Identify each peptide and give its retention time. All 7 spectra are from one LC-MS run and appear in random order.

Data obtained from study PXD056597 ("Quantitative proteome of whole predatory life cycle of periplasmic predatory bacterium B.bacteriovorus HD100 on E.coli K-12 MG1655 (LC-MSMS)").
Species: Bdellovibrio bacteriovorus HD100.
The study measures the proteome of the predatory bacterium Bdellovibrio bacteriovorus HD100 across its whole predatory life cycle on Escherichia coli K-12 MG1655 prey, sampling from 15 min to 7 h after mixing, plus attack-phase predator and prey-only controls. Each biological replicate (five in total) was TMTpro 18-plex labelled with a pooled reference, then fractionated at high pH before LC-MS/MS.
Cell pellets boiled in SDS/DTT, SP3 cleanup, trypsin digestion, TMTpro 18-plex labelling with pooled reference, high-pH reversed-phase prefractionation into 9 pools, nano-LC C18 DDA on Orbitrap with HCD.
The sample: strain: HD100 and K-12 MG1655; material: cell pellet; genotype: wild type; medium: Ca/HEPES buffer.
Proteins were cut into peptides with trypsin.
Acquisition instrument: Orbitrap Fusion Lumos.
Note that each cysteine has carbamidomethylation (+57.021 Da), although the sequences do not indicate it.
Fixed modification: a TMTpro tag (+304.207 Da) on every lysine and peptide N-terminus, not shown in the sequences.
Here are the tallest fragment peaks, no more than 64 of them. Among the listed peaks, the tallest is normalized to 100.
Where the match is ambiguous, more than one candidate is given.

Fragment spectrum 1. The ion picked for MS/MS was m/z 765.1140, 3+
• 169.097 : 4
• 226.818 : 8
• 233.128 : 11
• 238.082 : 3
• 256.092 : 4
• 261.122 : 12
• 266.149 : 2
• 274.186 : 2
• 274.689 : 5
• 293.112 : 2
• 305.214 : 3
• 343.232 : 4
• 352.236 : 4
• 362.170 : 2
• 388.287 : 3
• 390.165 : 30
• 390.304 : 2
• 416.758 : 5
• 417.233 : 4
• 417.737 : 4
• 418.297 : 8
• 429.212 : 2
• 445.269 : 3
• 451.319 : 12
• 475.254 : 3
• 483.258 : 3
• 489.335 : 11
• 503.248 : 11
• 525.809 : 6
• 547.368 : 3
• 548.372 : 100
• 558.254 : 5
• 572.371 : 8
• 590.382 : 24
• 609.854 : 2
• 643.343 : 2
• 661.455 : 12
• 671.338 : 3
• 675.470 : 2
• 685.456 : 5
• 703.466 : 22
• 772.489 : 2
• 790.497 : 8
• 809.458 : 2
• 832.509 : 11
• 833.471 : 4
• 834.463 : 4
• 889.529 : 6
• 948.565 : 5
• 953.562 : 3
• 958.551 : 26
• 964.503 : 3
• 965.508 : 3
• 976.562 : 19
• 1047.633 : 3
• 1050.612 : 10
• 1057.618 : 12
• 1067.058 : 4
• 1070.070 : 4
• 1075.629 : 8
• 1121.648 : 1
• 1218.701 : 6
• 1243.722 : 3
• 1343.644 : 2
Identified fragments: y1 = 451.319; y2 = 548.372; y2^2 = 274.689; y3 = 661.455; y4 = 790.497; y5 = 953.562; y6 = 1050.612; y6^2 = 525.809; y7 = 1121.648; y8 = 1218.701; y8^2 = 609.854; b1 = 418.297; b2 = 489.335; b3 = 590.382; b4 = 703.466; b5 = 832.509; b6 = 889.529; b7 = 976.562; b8 = 1075.629; b10 = 1243.722; y4-H2O = 772.489; b3-H2O = 572.371; b4-H2O = 685.456; b7-H2O = 958.551; b8-H2O = 1057.618; a1 = 390.304; a4 = 675.470; a7 = 948.565; a8 = 1047.633; internal PA = 169.097; internal PY-CO = 233.128; internal PY = 261.122; internal PAP = 266.149; internal YE = 293.112; internal PYE = 390.165; internal PAPY = 429.212; internal PYEL = 503.248; internal PAPYE = 558.254; internal PAPYEL = 671.338; intact tag = 305.214
Candidates, best first:
  LATIEGSVPAPYELPK - 0.99
tR = 83.3 min

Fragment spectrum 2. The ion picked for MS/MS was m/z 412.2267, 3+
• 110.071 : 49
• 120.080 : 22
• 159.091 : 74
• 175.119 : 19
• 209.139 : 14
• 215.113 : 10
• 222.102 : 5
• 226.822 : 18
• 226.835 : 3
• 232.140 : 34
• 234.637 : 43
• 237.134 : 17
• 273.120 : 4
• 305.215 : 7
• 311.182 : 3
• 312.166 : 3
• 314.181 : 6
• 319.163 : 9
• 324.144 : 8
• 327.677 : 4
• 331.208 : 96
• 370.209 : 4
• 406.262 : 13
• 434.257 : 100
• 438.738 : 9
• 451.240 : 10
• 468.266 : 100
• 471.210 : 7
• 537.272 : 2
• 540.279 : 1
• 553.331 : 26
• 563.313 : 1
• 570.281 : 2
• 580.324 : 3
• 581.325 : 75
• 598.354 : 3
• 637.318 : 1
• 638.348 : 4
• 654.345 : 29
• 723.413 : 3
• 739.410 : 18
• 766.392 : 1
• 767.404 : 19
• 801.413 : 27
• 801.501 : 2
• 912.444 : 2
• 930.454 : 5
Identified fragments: y1 = 175.119; y2 = 232.140; y3 = 331.208; y4 = 468.266; y4^2 = 234.637; y5 = 654.345; y5^2 = 327.677; y6 = 801.413; b1 = 434.257; b2 = 581.325; b3 = 767.404; y2-NH3 = 215.113; y3-NH3 = 314.181; y4-NH3 = 451.240; y5-NH3 = 637.318; y5-NH3^2 = 319.163; b2-H2O = 563.313; a1 = 406.262; a2 = 553.331; a3 = 739.410; internal HV-CO = 209.139; internal HV = 237.134; internal WH = 324.144; internal FWH = 471.210; internal FWHV = 570.281; H immonium = 110.071; F immonium = 120.080; W immonium = 159.091; intact tag = 305.215
Candidates, best first:
  EFWHVGR - 0.99
tR = 57.6 min

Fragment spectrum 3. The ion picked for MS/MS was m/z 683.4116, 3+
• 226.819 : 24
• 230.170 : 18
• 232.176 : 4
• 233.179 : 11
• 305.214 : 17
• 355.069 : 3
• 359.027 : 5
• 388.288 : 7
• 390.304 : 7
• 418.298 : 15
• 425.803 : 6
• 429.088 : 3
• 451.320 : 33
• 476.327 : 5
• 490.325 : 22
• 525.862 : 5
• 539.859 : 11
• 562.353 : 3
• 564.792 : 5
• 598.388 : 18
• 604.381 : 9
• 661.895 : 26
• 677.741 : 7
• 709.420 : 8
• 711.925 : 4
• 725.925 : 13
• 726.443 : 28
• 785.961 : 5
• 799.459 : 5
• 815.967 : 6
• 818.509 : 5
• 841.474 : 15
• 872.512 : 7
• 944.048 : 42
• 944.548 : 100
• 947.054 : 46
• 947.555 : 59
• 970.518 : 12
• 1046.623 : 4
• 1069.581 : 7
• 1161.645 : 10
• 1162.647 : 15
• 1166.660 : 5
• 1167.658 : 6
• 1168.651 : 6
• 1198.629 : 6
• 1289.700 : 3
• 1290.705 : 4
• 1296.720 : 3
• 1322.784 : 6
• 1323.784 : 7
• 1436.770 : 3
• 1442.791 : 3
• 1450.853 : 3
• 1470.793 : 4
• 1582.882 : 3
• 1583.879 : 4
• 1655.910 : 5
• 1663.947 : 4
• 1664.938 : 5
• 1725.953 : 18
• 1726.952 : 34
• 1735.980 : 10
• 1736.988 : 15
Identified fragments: y1 = 451.320; y2 = 598.388; y3 = 726.443; y4 = 841.474; y5 = 970.518; y6 = 1069.581; y7 = 1198.629; y8^2 = 815.967; b1 = 418.298; b2^2 = 425.803; b3^2 = 490.325; b4^2 = 539.859; b5^2 = 604.381; b6 = 1322.784; b6^2 = 661.895; b7 = 1450.853; b7^2 = 725.925; b8^2 = 799.459; y3-NH3 = 709.420; a1 = 390.304; prec-NH3^3 = 677.741; intact tag = 305.214; b6 isotope = 1323.784
Candidates, best first:
  LKEVEDQFK - 0.99
tR = 66.9 min

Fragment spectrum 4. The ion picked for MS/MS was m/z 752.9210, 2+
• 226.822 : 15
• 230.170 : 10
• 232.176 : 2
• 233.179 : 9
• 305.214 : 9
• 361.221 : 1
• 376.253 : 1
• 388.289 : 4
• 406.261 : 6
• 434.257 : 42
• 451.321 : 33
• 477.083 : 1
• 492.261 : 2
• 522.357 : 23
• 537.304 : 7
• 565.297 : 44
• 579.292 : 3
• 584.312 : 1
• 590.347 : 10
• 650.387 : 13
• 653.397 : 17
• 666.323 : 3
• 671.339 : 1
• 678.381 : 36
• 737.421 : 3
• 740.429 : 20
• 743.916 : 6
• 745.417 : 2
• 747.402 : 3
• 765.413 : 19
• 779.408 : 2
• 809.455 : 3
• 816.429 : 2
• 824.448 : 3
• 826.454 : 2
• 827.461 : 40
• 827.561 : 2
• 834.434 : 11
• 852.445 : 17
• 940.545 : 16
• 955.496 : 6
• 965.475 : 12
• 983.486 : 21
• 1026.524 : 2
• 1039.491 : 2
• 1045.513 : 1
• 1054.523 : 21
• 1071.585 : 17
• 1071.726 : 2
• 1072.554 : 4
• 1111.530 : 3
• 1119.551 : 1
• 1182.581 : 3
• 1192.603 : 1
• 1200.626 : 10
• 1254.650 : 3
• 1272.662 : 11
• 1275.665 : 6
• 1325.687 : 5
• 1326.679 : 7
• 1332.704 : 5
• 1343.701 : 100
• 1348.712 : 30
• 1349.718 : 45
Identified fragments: y1 = 451.321; y2 = 522.357; y3 = 653.397; y4 = 740.429; y5 = 827.461; y6 = 940.545; y7 = 1071.585; b1 = 434.257; b2 = 565.297; b3 = 678.381; b4 = 765.413; b5 = 852.445; b6 = 983.486; b7 = 1054.523; y5-H2O = 809.455; b4-H2O = 747.402; b5-H2O = 834.434; b6-H2O = 965.475; a1 = 406.261; a2 = 537.304; a3 = 650.387; a4 = 737.421; a5 = 824.448; a6 = 955.496; a7 = 1026.524; prec-H2O^2 = 743.916; intact tag = 305.214
Candidates, best first:
  EMISSMAK - 0.99
tR = 60.2 min

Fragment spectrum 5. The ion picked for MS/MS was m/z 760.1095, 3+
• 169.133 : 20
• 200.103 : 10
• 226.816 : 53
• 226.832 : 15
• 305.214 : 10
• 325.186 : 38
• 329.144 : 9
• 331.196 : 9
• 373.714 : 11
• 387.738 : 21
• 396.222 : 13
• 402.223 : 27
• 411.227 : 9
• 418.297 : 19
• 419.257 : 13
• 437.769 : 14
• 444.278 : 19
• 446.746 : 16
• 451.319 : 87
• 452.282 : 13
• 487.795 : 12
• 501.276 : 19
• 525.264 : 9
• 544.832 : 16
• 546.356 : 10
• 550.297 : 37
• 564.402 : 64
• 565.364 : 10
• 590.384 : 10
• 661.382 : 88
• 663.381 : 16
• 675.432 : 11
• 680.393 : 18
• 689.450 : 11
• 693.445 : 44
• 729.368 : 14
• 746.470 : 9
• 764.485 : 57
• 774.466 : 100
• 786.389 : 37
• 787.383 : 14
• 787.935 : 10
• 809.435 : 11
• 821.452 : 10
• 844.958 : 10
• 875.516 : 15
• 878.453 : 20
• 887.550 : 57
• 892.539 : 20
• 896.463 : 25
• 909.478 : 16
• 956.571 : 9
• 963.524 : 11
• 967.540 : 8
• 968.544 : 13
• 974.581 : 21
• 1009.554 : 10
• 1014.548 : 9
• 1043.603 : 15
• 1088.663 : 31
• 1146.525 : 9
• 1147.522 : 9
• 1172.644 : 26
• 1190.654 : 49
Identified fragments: y1 = 451.319; y2 = 564.402; y3 = 693.445; y4 = 764.485; y5 = 892.539; y7 = 1088.663; y7^2 = 544.832; b1 = 418.297; b2 = 546.356; b3 = 661.382; b4 = 774.466; b5 = 887.550; b6 = 974.581; b8 = 1190.654; y3-H2O = 675.432; y4-H2O = 746.470; y5-NH3 = 875.516; y5-H2O^2 = 437.769; y6-NH3^2 = 487.795; b6-H2O = 956.571; b7-H2O = 1043.603; b8-H2O = 1172.644; internal QA = 200.103; internal PVQ = 325.186; internal QAE = 329.144; internal PVQA = 396.222; internal PVQAE = 525.264; intact tag = 305.214
Candidates, best first:
  LQDLLSSEPVQAELK - 0.99
Apparently also in the isolation window: NMITGAAQMDGAILVVSSADGPMPQTR (4+, m/z 759.64): y4 = 501.276; b2 = 550.297; b3 = 663.381; y6 = 729.368; y7 = 786.389; b5 = 821.452; b7 = 963.524
tR = 85.5 min

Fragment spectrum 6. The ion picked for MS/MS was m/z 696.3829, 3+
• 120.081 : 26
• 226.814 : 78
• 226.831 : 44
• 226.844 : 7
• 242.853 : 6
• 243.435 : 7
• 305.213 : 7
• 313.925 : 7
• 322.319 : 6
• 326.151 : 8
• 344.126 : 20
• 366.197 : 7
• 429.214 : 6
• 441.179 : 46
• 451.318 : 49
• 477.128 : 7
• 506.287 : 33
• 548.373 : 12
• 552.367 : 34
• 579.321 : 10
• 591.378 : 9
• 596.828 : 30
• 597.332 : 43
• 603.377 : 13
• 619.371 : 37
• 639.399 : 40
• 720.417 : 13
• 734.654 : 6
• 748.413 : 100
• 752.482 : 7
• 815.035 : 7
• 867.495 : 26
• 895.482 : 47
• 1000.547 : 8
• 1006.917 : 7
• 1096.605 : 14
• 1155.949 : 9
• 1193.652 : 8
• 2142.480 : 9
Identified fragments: y1 = 451.318; y2 = 552.367; y3 = 639.399; y4 = 752.482; y8^2 = 596.828; b2 = 506.287; b3 = 619.371; b4 = 748.413; b5 = 895.482; a3 = 591.378; a4 = 720.417; internal PPM = 326.151; internal PMD = 344.126; internal PPMD = 441.179; F immonium = 120.081; intact tag = 305.213; y8^2 isotope = 597.332
Candidates, best first:
  SNIEFPPMDLSTK - 0.99
tR = 80.6 min

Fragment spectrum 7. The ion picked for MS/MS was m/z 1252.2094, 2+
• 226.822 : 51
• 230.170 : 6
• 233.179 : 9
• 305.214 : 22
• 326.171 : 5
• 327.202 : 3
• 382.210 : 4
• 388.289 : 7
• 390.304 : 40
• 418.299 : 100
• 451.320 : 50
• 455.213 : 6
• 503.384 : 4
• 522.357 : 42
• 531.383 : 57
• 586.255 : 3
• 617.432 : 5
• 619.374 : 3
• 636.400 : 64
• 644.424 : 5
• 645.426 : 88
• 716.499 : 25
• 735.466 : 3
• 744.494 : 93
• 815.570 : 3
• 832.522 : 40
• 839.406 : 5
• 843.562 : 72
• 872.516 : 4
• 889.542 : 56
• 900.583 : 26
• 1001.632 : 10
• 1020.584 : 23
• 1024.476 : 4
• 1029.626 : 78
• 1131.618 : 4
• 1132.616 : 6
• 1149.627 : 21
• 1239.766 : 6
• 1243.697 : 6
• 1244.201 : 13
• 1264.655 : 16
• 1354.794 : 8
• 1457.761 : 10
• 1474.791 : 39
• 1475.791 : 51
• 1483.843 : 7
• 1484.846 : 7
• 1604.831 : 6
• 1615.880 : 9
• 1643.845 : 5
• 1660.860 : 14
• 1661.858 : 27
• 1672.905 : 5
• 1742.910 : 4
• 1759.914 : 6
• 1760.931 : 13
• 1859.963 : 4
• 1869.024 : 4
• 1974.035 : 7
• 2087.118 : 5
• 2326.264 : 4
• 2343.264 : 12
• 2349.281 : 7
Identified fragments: y1 = 451.320; y2 = 522.357; y3 = 636.400; y4 = 735.466; y5 = 832.522; y6 = 889.542; y7 = 1020.584; y8 = 1149.627; y9 = 1264.655; y11 = 1474.791; y13 = 1660.860; y14 = 1759.914; b1 = 418.299; b2 = 531.383; b3 = 645.426; b4 = 744.494; b5 = 843.562; b6 = 900.583; b7 = 1029.626; b9 = 1239.766; b10 = 1354.794; b11 = 1483.843; y3-NH3 = 619.374; y6-NH3 = 872.516; y8-H2O = 1131.618; y11-NH3 = 1457.761; y14-NH3 = 1742.910; a1 = 390.304; a2 = 503.384; a3 = 617.432; a4 = 716.499; a5 = 815.570; a7 = 1001.632; prec-NH3^2 = 1243.697; internal PID = 326.171; internal INV = 327.202; internal PVNA = 382.210; internal EPID = 455.213; internal PIDEM = 586.255; intact tag = 305.214; y8-H2O isotope = 1132.616; prec-NH3^2 isotope = 1244.201; y11 isotope = 1475.791; b11 isotope = 1484.846; y13 isotope = 1661.858
Candidates, best first:
  IINVVGEPIDEMGPVNAK - 0.99
tR = 84.5 min